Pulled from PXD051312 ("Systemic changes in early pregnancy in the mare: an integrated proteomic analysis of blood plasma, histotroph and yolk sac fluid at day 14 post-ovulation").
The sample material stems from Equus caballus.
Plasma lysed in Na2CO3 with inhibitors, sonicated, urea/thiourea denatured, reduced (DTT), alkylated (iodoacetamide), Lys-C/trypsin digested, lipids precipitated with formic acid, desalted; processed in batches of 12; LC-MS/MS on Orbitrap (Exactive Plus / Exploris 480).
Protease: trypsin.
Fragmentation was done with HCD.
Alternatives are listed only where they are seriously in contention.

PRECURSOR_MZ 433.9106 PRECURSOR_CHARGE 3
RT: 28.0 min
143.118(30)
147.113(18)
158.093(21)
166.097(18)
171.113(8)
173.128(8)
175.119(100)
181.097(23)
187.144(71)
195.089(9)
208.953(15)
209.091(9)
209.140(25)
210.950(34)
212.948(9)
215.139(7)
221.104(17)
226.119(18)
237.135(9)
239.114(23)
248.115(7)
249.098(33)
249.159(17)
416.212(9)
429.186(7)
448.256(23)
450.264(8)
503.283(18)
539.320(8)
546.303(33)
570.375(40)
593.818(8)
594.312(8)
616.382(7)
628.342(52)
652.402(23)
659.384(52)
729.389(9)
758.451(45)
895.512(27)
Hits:
1. IYQHVINKER: 99%
Mods: none | Formula: C58H94N18O16 | Calculated monoisotopic mass: 1298.7095 Da | Precursor mass error: +0.3 ppm | Intensity explained: 39% | Backbone bonds with an ion: 6 of 9 | Protein match: CTP synthase (CTPS2, A0A9L0SAV5) | Protein's organism: Equus caballus | Residues whose order the peaks leave open: Y2-Q3, N7-E9
Peak labels: 175.119 = y1, 546.303 = y4, 659.384 = y5, 758.451 = y6, 895.512 = y7, 448.256 = y7^2, 593.818 = y9^2, 158.093 = y1-NH3, 503.283 = y8-H2O^2, 249.159 = a2, 429.186 = int YQH